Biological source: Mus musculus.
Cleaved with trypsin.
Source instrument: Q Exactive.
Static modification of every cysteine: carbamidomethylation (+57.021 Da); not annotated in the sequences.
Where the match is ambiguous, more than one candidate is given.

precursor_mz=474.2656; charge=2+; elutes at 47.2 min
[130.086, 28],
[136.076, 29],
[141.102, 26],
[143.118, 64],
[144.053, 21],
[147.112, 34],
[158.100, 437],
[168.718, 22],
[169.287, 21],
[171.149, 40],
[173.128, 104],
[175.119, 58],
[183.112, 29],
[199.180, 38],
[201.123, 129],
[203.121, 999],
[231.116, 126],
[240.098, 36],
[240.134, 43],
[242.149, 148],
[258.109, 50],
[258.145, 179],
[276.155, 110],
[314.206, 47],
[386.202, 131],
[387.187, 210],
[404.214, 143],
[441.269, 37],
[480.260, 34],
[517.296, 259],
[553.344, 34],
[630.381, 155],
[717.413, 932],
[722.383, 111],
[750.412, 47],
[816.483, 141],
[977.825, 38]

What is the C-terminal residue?
K (lysine).

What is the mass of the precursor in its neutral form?
946.517 Da, i.e. (m/z − 1.00728) × 2.

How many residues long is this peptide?
Residues: 8.

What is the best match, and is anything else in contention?
MVSLLQEK 99%

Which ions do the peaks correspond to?
130.086 (y1-17), 147.112 (y1), 173.128 (internal SL-28), 183.112 (internal SL-18), 201.123 (internal SL), 203.121 (a2), 231.116 (b2), 240.098 (internal QE-18), 242.149 (internal LQ), 258.109 (internal QE), 258.145 (y2-18), 276.155 (y2), 314.206 (internal SLL), 386.202 (y3-18), 387.187 (y3-17), 404.214 (y3), 517.296 (y4), 630.381 (y5), 717.413 (y6), 816.483 (y7)

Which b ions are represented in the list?
b2.